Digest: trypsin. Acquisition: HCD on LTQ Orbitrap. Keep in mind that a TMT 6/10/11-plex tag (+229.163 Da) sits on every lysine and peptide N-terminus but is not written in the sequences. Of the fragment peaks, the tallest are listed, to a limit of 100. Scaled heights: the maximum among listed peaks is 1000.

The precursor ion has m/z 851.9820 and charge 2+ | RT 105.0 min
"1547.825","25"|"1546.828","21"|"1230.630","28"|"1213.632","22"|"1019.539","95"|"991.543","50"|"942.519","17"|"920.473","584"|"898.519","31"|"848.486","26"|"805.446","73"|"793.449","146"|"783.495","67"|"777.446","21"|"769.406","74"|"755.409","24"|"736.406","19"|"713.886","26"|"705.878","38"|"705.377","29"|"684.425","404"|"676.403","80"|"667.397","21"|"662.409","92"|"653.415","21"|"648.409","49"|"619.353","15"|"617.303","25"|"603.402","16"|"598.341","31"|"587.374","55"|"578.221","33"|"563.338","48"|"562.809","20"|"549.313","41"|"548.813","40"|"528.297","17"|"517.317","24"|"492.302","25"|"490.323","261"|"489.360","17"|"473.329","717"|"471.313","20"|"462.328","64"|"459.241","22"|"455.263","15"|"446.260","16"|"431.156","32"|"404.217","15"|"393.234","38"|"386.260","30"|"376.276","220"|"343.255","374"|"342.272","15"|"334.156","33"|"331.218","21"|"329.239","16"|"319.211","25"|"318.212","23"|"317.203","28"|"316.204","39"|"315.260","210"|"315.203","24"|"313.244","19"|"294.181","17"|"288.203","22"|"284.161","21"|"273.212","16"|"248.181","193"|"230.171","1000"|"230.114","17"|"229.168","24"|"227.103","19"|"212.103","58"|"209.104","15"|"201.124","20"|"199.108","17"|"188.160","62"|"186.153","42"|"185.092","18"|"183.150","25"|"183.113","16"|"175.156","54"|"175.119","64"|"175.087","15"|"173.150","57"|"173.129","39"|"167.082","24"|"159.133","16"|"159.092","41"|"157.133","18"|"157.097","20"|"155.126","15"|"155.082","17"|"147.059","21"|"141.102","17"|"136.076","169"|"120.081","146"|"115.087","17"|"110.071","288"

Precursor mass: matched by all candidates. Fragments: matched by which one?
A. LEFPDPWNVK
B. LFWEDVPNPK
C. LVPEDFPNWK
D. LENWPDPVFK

(B)

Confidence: very high
Fragment annotation: y1 376.276, y2 473.329, y3 587.374, y4 684.425, y5 783.495, y6 898.519, y8 1213.632, b1 343.255, b2 490.323, b3 676.403, b4 805.446, b5 920.473, b6 1019.539, b8 1230.630, y4-NH3 667.397, a1 315.260, a2 462.328, a3 648.409, a4 777.446, a6 991.543, PN internal 212.103, FW internal 334.156, WED internal 431.156, FWED internal 578.221, imm(F) 120.081, imm(W) 159.092, whole tag 230.171